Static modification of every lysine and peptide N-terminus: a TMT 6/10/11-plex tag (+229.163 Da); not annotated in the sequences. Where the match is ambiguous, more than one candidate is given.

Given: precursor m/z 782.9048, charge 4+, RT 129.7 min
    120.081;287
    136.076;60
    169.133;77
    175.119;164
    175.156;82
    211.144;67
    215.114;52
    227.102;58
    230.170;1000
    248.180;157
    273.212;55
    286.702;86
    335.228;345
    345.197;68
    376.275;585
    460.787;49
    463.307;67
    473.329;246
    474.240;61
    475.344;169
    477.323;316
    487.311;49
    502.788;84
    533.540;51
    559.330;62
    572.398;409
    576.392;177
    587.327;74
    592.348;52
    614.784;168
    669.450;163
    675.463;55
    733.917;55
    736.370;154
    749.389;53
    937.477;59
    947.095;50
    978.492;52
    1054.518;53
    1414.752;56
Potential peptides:
- DELT(ph)EEESLSGKDYLDPPPVK [45%]
- DELTEEES(ph)LSGKDYLDPPPVK [25%]
- DELTEEESLS(ph)GKDYLDPPPVK [15%]
The peaks do not settle the modification site.
Peak labels under the best match:
- 376.275: y1
- 475.344: y2
- 572.398: y3
- 286.702: y3^2+
- 669.450: y4
- 335.228: y4^2+
- 345.197: b1
- 474.240: b2
- 587.327: b3
- 937.477: b13-H3PO4^2+
- 559.330: a3
- 136.076: Y immonium
- 230.170: tag ion

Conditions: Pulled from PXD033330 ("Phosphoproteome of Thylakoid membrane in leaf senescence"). This sample is of Arabidopsis thaliana origin. The study asks how the thylakoid kinase STN7 affects leaf senescence in Arabidopsis. Thylakoid membrane proteomes and phosphoproteomes from wild type and stn7 mutant leaves across senescence were compared using 6-plex TMT labelling, with all conditions mixed in each run. Protein digestion was performed with trypsin. Instrument used: Q Exactive.